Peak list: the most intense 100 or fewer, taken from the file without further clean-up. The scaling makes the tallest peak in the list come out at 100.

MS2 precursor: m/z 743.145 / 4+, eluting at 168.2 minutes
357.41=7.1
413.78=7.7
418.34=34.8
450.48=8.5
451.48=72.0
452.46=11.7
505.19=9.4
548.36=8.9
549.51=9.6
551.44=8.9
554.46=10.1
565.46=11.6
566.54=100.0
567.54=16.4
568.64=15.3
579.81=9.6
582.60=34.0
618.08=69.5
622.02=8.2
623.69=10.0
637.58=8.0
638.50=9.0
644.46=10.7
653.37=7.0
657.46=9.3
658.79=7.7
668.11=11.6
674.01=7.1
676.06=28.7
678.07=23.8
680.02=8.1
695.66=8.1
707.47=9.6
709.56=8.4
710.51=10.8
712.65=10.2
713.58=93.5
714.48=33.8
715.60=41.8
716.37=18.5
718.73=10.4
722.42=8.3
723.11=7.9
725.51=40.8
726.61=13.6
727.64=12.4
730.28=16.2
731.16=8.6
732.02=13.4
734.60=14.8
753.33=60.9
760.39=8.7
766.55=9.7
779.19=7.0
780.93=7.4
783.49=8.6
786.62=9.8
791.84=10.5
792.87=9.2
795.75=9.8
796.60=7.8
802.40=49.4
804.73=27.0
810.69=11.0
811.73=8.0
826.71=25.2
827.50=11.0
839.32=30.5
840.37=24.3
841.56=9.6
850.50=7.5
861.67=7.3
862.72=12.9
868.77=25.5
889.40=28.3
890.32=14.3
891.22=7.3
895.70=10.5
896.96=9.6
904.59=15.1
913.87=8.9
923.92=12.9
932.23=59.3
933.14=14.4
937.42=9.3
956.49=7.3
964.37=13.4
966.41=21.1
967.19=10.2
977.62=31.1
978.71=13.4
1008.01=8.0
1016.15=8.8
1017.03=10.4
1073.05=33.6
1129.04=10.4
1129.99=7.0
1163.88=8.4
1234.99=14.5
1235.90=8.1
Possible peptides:
- [TMTpro]-LPEFADWAQEQGDAPAILFDK[TMTpro], probability 99%
Chemical formula: C125[13C]14H207N27[15N]4O40
Theoretical neutral mass: 2968.5468 Da
Cleavages seen: 15 of 20
Protein: HLA class II histocompatibility antigen, DM alpha chain (HLA-DMA, P28067)
Precursor neutral mass: 2968.551 Da
Stretches of unproven order: P2-E3, F4-A5, E10-Q11, D13-A14, P15-A16
Annotated peaks:
- y1, 451.48
- y2, 566.54
- y3, 713.58
- y3++, 357.41
- y4, 826.71
- y4++, 413.78
- y10++, 676.06
- y12++, 804.73
- y13++, 868.77
- b1, 418.34
- b3, 644.46
- b5, 862.72
- b6, 977.62
- b7++, 582.60
- b8++, 618.08
- b11++, 810.69
- b12++, 839.32
- b14++, 932.23
- b16++, 1016.15
- y2-NH3, 549.51
- y18++ or b7, 1163.88
- y1 13C, 452.46
- y2 13C, 567.54
- y3 13C, 714.48
- b6 13C, 978.71

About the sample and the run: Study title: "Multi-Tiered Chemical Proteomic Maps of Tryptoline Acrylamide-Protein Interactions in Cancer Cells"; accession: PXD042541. Source organism: Homo sapiens. The study maps protein targets of stereochemically defined, alkyne-tagged tryptoline acrylamide electrophiles (stereoprobes) in human cancer cells. It combines protein-directed and cysteine-directed activity-based protein profiling of compound-treated cells. Each run appears to combine several compound treatments in one multiplexed sample. The sample: strain: Ramos; material: cells. The protease here was trypsin. Fragmentation was done with CID. Fragment tolerance: 0.5 m/z.